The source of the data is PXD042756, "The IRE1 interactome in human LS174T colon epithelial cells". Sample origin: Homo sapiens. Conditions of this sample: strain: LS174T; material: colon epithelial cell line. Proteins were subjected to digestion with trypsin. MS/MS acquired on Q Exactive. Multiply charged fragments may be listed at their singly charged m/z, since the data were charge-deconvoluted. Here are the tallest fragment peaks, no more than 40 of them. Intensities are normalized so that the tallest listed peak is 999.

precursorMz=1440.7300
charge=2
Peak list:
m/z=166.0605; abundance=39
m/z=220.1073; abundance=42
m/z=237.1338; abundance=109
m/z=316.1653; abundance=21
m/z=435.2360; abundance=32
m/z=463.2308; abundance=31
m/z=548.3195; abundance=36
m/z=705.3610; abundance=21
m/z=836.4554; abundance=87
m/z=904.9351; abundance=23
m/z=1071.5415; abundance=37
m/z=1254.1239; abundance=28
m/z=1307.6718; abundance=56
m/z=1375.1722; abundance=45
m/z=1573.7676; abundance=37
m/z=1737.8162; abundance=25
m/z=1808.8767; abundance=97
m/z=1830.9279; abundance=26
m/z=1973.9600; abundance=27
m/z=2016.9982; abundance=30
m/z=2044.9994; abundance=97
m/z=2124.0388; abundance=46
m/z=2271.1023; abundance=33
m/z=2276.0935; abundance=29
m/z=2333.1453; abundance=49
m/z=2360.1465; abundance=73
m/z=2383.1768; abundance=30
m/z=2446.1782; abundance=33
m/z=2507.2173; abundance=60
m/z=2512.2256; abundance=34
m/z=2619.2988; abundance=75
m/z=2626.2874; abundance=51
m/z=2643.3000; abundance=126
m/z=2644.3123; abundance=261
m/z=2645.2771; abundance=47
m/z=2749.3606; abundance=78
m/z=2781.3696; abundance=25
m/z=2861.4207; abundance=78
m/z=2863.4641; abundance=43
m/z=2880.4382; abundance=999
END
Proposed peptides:
1) VHPTLGSGTAETRPPENTQAPAFFLEL (prob. 0.99)
Modified residues: none; Elemental formula: C129H198N34O41; Share of listed intensity explained: 78%; Cleavages seen: 13 of 26; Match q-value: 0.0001; Protein match: Serine/threonine-protein kinase/endoribonuclease IRE2 (ERN2, Q76MJ5); Species: Homo sapiens; Cleavage: one end was not made by the enzyme; Stretches of unproven order: P3-T4, S7-E11, T12-R13, P14-Q19, A22-F23, L25-E26
Interpreted peaks:
237.1338: b2
316.1653: int. PAF
435.2360: b4
463.2308: int. PAFF
548.3195: b5
705.3610: int. PAFFLE
836.4554: y7
1071.5415: b21²⁺
1254.1239: b24²⁺
1307.6718: b13
1375.1722: b26²⁺
1573.7676: y14
1830.9279: y16
1973.9600: b19
2016.9982: a20
2044.9994: b20
2124.0388: b21-H2O
2276.0935: y21
2333.1453: y22
2360.1465: b23
2446.1782: y23
2507.2173: b24
2626.2874: y25-H2O
2644.3123: y25
2749.3606: b26
2781.3696: y26
2880.4382: precursor